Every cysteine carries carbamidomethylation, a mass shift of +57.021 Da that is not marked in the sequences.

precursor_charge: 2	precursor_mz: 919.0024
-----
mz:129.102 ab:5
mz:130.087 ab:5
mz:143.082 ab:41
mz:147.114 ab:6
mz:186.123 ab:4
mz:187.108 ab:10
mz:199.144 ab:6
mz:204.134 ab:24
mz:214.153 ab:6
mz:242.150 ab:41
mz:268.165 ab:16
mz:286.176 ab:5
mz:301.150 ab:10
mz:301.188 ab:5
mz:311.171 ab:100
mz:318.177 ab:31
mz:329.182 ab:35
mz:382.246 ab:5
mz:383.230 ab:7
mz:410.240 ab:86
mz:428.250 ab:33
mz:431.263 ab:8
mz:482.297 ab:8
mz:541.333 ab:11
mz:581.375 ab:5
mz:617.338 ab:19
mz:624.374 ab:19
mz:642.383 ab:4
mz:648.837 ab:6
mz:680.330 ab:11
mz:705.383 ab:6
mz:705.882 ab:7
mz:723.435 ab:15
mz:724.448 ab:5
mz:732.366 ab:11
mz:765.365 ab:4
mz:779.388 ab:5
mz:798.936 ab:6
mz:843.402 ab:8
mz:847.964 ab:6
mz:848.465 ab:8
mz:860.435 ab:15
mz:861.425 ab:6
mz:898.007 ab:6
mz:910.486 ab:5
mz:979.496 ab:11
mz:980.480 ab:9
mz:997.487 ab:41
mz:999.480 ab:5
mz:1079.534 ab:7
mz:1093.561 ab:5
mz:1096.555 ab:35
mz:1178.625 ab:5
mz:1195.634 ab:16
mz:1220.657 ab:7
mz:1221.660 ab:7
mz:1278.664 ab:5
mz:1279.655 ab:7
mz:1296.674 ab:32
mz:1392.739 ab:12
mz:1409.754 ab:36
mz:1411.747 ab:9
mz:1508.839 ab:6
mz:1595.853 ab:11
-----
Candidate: (carb)-VVSVLTVVHQDWLNGK
Reliability: 0.90
Alternatives: none in contention
Modified residues: carbamylation on the N-terminus | Chemical formula: C83H133N23O24 | Error: +0.5 ppm | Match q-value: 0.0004 | Organism: Homo sapiens | Neutral mass: 1835.990 Da | Order not shown by the fragments: none
Fragment ions:
147.114  y1+
204.134  y2+
318.177  y3+
431.263  y4+
617.338  y5+
732.366  y6+
860.435  y7+
997.487  y8+
1096.555  y9+
1195.634  y10+
1296.674  y11+
648.837  y11++
1409.754  y12+
705.383  y12++
1508.839  y13+
1595.853  y14+
847.964  y15++
143.082  b1+
242.150  b2+
329.182  b3+
428.250  b4+
541.333  b5+
642.383  b6+
1220.657  b11+
129.102  y1-H2O+
130.087  y1-NH3+
186.123  y2-H2O+
187.108  y2-NH3+
301.150  y3-NH3+
843.402  y7-NH3+
1079.534  y9-NH3+
1278.664  y11-H2O+
1279.655  y11-NH3+
1392.739  y12-NH3+
311.171  b3-H2O+
410.240  b4-H2O+
624.374  b6-H2O+
723.435  b7-H2O+
214.153  a2+
301.188  a3+
910.486  precursor-NH3++
199.144  int VV
268.165  int VSV-H2O
286.176  int VSV
705.882  y12++ 13C
848.465  y15++ 13C
1221.660  b11+ 13C

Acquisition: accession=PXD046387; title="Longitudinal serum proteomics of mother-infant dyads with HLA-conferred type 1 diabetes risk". Sample organism: Homo sapiens. Sample details: material: cord blood serum; clinical group: HLA-conferred type 1 diabetes risk; time: birth. The sample was digested using trypsin. Spectra were recorded on Q Exactive HF using HCD fragmentation.